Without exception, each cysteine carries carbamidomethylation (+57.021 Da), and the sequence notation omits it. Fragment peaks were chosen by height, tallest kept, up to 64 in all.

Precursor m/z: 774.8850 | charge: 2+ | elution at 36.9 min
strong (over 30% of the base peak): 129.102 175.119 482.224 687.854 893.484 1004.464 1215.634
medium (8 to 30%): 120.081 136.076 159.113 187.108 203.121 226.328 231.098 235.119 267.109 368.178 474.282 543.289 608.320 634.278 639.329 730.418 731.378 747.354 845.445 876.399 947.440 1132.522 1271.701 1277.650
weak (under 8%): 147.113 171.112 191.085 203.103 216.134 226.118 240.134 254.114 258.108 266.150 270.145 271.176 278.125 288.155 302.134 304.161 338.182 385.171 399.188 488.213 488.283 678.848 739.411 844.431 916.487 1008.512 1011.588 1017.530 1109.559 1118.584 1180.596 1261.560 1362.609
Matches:
1. SSPPATDPGPVPSSPR | 99%
Modifications: none
Formula: C66H105N19O24
Calculated monoisotopic mass: 1547.7580 Da
Matched intensity: 43%
Source protein: UBX domain-containing protein 1 (Ubxn1, Q499N6)
Location: 187-202
Protein's organism: Rattus norvegicus
Observed mass: 1547.755 Da
Order taken from the database: P8-G9, P10-V11, P12-P15
Annotated peaks:
  175.119 y1
  543.289 y5
  739.411 y7
  893.484 y9
  1008.512 y10
  1109.559 y11
  1180.596 y12
  1277.650 y13
  639.329 y13 2+
  687.854 y14 2+
  731.378 y15 2+
  678.848 y14-H2O 2+
  254.114 b3-H2O
  266.150 internal-PPA
  270.145 internal-PAT
  385.171 internal-PATD
  482.224 internal-PPATD

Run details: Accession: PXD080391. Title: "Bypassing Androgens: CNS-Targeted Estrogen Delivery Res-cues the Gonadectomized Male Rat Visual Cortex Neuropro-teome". Material from Rattus norvegicus was analysed. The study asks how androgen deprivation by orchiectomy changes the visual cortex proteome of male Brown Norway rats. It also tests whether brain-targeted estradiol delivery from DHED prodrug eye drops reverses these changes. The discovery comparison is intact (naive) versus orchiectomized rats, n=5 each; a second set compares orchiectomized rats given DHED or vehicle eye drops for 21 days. Visual cortex homogenized in 8 M urea, reduced, alkylated, trypsin digested, C18 cleanup; nanoLC on PepMap Neo C18 with Orbitrap Exploris 480, positive mode, DDA (90 min gradient) and DIA (60 min, variable 8 m/z windows). Recorded for this sample: strain: Brown Norway; material: visual cortex. Protease used: trypsin. The experiment used Orbitrap Exploris 480 as its mass spectrometer.